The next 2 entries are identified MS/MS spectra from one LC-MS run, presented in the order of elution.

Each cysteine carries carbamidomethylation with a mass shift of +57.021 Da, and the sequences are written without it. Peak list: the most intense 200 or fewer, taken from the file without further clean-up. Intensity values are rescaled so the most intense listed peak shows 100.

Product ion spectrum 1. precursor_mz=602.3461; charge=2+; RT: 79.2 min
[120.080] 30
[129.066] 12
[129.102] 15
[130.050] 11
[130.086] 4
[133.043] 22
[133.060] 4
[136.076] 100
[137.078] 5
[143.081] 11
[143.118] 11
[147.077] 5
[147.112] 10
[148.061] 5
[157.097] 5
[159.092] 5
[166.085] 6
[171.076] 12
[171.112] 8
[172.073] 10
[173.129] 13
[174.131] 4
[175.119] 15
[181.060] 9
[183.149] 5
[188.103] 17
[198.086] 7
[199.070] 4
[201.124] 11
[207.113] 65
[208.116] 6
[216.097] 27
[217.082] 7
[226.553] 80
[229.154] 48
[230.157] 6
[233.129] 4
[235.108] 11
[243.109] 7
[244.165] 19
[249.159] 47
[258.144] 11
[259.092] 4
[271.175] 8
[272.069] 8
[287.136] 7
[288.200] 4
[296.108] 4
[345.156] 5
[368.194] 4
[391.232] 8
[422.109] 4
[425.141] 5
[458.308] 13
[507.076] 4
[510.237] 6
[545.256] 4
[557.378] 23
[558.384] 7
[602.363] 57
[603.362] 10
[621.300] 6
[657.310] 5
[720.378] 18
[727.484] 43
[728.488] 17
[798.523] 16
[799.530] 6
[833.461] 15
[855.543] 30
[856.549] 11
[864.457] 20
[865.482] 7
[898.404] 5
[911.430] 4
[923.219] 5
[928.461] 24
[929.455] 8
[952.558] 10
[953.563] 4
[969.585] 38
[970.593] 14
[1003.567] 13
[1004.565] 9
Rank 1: SFNGAGIVGILR (confidence 0.99)
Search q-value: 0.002
Labelled peaks:
m/z 207.113: a2
m/z 727.484: y7
m/z 969.585: y10
m/z 120.080: immonium F
m/z 855.543: y9
m/z 557.378: y5
m/z 728.488: y7 isotope
m/z 798.523: y8
m/z 175.119: y1
m/z 970.593: y10 isotope
m/z 458.308: y4
m/z 235.108: b2
m/z 856.549: y9 isotope
m/z 952.558: y10-NH3
m/z 271.175: y2-NH3
m/z 243.109: internal NGA
m/z 558.384: y5 isotope
m/z 799.530: y8 isotope
m/z 208.116: a2 isotope
m/z 953.563: y10-NH3 isotope
m/z 288.200: y2

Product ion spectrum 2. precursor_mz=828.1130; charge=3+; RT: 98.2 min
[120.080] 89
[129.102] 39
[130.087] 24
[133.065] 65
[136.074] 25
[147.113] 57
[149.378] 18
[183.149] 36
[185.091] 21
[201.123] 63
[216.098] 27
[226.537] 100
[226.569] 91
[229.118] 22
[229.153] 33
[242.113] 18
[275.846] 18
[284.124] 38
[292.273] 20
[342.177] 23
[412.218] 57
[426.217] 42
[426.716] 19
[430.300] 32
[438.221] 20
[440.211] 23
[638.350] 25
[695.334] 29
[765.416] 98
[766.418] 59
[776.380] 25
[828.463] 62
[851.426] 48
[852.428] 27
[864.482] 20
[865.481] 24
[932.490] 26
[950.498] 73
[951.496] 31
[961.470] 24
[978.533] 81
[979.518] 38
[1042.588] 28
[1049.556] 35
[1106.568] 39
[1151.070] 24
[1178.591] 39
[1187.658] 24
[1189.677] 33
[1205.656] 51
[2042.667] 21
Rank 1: EVPSGGLPADVGVVVQNVSTM[Oxidation]VAIK (confidence 0.90)
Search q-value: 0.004
Labelled peaks:
m/z 765.416: y7
m/z 978.533: y9
m/z 201.123: a2
m/z 766.418: y7 isotope
m/z 412.218: internal PSGGL
m/z 147.113: y1
m/z 1205.656: y11
m/z 1106.568: y10
m/z 129.102: y1-H2O
m/z 1178.591: b13
m/z 284.124: internal PAD
m/z 430.300: y4
m/z 1042.588: y10-CH4SO
m/z 130.087: y1-NH3
m/z 1187.658: y11-H2O
m/z 440.211: internal PADVG
m/z 342.177: internal VQN
m/z 229.118: b2
m/z 864.482: y8
m/z 242.113: internal PSG

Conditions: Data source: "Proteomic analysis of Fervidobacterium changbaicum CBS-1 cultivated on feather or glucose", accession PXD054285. The sample was prepared from Fervidobacterium changbaicum. Sample details: strain: CBS-1; genome: CP026721. The sample was digested using trypsin. Mass spectrometer: Orbitrap Exploris 480.